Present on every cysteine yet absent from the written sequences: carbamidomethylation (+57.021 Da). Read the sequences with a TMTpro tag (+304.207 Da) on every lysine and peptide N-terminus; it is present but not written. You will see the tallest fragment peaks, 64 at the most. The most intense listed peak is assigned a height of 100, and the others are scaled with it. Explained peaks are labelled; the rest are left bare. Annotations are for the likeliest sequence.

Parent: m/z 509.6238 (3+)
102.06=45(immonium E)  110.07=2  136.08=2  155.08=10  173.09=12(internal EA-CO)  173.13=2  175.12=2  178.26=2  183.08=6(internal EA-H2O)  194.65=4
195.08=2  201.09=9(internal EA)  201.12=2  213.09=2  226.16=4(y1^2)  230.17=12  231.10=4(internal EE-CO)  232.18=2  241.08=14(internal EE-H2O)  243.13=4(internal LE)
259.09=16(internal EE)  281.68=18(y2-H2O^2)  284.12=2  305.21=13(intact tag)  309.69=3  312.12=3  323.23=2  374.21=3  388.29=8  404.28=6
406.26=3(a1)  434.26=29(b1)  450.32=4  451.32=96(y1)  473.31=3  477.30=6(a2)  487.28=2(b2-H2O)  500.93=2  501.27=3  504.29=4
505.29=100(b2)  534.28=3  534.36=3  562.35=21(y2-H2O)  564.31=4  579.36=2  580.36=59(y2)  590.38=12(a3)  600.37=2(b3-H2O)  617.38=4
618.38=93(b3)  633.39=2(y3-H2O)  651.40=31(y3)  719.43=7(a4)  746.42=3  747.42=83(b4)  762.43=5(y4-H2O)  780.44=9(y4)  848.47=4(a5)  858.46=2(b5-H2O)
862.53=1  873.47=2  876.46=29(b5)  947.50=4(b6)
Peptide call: EALEEAEK (near certain, 99%)
Mods: only the fixed ones
Calculated monoisotopic mass: 1525.8485 Da
Precursor error: +0.7 ppm
Intensity explained: 88%
Bond coverage: 7 of 7
From protein: Laminin subunit beta-1 (Lamb1, P02469)
Observed mass: 1525.850 Da

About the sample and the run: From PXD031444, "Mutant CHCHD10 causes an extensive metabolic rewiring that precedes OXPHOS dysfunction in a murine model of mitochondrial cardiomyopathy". Taxonomy: Mus musculus. Sample conditions: material: heart. For digestion, trypsin was used. Tandem mass spectra were obtained on Orbitrap Fusion Lumos by means of HCD fragmentation.